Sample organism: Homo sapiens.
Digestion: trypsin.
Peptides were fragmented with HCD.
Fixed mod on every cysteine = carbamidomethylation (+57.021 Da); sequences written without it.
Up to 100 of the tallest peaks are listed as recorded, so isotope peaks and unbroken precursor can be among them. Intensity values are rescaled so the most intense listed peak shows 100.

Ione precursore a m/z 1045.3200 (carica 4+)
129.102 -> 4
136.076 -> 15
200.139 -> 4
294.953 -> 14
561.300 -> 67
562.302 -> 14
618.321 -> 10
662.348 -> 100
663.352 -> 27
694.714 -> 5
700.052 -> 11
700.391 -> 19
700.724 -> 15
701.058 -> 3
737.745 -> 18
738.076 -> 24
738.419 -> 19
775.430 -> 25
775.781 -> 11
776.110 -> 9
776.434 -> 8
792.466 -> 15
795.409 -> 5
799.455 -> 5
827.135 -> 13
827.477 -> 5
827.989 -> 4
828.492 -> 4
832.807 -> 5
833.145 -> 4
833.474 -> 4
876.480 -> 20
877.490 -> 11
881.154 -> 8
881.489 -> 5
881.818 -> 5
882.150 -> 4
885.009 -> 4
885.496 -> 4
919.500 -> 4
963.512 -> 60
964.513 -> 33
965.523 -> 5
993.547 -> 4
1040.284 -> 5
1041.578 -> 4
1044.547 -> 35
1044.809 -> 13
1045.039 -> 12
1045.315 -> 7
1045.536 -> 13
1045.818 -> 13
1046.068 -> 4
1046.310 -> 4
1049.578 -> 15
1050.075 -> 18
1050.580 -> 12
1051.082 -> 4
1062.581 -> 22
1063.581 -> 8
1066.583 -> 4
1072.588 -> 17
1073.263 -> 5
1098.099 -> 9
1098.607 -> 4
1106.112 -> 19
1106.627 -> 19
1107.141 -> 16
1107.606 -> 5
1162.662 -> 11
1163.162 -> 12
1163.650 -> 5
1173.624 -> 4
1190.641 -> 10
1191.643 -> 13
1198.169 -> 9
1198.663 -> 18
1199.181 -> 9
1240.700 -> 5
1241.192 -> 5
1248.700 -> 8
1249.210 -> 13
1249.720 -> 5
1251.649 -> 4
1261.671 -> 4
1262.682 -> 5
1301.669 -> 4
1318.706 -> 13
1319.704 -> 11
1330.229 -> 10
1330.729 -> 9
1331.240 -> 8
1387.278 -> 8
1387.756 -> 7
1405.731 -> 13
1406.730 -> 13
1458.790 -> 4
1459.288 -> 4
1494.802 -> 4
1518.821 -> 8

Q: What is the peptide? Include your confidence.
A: (ac)-AKNEPVDRPPVLLIANSQNILATYLSGAQVSTITPTSTR
Assignment confidence: high, 98%
Runners-up: none found

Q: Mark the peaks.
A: {"561.300": "y5", "662.348": "y6", "775.430": "y7", "876.480": "y8", "963.512": "y9", "1062.581": "y10", "1190.641": "y11", "1261.671": "y12", "1318.706": "y13", "1405.731": "y14", "1518.821": "y15", "828.492": "b15 2+", "885.496": "b16 2+", "700.391": "b19 3+", "1106.627": "b20 2+", "775.781": "b21 3+", "1198.663": "b22 2+", "799.455": "b22 3+", "1387.278": "b25 2+", "1494.802": "b28 2+", "1072.588": "b30 3+", "1173.624": "y11-NH3", "1301.669": "y13-NH3", "1458.790": "y28-NH3 2+", "1098.099": "b20-NH3 2+", "1240.700": "b23-NH3 2+", "1045.315": "prec 4+", "136.076": "immonium Y", "562.302": "y5 isotope", "663.352": "y6 isotope", "700.724": "b19 3+ isotope", "701.058": "b19 3+ 2nd isotope", "776.110": "b21 3+ isotope", "776.434": "y7 isotope", "877.490": "y8 isotope", "964.513": "y9 isotope", "965.523": "y9 2nd isotope", "1063.581": "y10 isotope", "1098.607": "b20-NH3 2+ isotope", "1191.643": "y11 isotope", "1241.192": "b23-NH3 2+ isotope", "1262.682": "y12 isotope", "1319.704": "y13 isotope", "1406.730": "y14 isotope", "1459.288": "y28-NH3 2+ isotope"}